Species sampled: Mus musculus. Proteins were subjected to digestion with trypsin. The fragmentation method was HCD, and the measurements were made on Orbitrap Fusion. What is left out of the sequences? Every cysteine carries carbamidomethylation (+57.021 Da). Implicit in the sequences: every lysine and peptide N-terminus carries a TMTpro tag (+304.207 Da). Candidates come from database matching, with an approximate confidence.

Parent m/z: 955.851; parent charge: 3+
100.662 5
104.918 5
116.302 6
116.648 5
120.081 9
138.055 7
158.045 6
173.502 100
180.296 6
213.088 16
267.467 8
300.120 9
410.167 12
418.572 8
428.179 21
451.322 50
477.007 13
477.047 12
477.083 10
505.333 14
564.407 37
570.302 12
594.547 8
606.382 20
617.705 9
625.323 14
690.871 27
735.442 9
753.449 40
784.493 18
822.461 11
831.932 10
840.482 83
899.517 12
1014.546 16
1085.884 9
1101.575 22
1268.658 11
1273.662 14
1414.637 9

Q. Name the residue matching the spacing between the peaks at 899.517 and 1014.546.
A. A difference of 115.029 is observed; it matches aspartate (D), residue mass 115.027.

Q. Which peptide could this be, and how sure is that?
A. {"SLTFSPDSQLLVTASDDGYIK": 0.99}

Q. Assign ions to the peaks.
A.
120.081	immonium F
213.088	PD internal
300.120	SPD internal
428.179	PDSQ internal
451.322	y1
505.333	b2
564.407	y2
606.382	b3
735.442	b4-H2O
753.449	b4
784.493	y4
840.482	b5
899.517	y5
1014.546	y6
1101.575	y7
1273.662	y9

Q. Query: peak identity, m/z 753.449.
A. Identity of m/z 753.449: b4 - the first 4 residues (SLTF), charge 1+.

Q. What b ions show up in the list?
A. b2, b3, b4 and b5.

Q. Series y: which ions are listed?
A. y1, y2, y4, y5, y6, y7 and y9.